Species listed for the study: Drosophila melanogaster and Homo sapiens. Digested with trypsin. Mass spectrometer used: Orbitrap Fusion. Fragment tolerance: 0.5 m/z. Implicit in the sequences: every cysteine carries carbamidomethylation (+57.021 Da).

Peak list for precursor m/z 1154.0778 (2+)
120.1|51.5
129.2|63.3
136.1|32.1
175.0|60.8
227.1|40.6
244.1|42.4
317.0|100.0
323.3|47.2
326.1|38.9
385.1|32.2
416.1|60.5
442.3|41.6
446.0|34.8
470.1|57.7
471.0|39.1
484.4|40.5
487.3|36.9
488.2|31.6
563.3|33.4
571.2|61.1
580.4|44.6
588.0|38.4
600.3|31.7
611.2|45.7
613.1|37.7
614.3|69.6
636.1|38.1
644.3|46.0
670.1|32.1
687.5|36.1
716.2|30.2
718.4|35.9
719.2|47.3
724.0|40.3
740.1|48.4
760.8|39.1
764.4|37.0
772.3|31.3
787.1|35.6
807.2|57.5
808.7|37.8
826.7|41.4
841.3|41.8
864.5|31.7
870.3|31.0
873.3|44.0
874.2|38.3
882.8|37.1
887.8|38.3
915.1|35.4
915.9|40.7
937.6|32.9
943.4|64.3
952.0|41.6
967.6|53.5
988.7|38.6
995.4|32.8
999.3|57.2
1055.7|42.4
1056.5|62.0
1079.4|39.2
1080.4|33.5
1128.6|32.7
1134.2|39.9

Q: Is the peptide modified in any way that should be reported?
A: No, none to report.

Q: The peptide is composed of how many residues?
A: 20 residues in total.

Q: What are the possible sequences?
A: MGQVVEADILGDEWKGYQLR
P(correct): 99%

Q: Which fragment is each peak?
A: 136.1: immonium Y, 175.0: y1, 317.0: b3, 416.1: y3 or b4, 636.1: y5, 644.3: b6, 764.4: y6, 943.4: b9, 1056.5: b10, 1079.4: y8, 1080.4: y8 iso1

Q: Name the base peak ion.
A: The signal at m/z 317.0 is annotated b3: the first 3 residues (MGQ), charge 1+.